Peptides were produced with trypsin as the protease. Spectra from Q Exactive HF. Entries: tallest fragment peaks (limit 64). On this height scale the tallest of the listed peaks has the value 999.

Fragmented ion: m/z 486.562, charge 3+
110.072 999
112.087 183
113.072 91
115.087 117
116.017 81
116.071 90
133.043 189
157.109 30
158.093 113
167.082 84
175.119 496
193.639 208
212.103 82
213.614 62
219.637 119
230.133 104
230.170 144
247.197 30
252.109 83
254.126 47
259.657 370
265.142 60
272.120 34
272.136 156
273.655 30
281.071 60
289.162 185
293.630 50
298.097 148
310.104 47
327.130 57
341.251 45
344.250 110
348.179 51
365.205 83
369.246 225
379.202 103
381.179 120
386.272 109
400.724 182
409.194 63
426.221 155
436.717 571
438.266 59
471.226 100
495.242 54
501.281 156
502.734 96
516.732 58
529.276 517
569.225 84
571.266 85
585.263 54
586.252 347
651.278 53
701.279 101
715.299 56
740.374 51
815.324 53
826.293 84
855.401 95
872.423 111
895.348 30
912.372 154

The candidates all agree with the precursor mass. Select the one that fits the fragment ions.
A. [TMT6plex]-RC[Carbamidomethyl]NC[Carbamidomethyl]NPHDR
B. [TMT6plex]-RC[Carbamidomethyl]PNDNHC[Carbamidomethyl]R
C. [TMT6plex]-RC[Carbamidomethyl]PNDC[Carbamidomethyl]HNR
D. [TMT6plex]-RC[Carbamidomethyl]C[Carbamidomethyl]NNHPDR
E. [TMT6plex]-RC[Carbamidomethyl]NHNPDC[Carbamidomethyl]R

C, sequence [TMT6plex]-RC[Carbamidomethyl]PNDC[Carbamidomethyl]HNR.

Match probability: 99%
What each peak is: 110.072 = imm H, 112.087 = imm R-NH3, 133.043 = imm C(cam), 157.109 = y1-H2O, 158.093 = y1-NH3, 175.119 = y1, 193.639 = b1²⁺, 212.103 = internal PN, 213.614 = y3²⁺, 230.170 = intact tag, 252.109 = internal HN, 265.142 = b2-NH3²⁺, 272.136 = y2-NH3, 273.655 = b2²⁺, 289.162 = y2, 293.630 = y4²⁺, 298.097 = internal C[Carbamidomethyl]H, 327.130 = internal PND, 379.202 = b4²⁺, 386.272 = b1, 409.194 = y3-NH3, 426.221 = y3, 436.717 = b5²⁺, 516.732 = b6²⁺, 529.276 = b2-NH3, 569.225 = y4-NH3, 585.263 = b7²⁺, 586.252 = y4, 701.279 = y5, 740.374 = b4-NH3, 815.324 = y6, 855.401 = b5-NH3, 872.423 = b5, 895.348 = y7-NH3, 912.372 = y7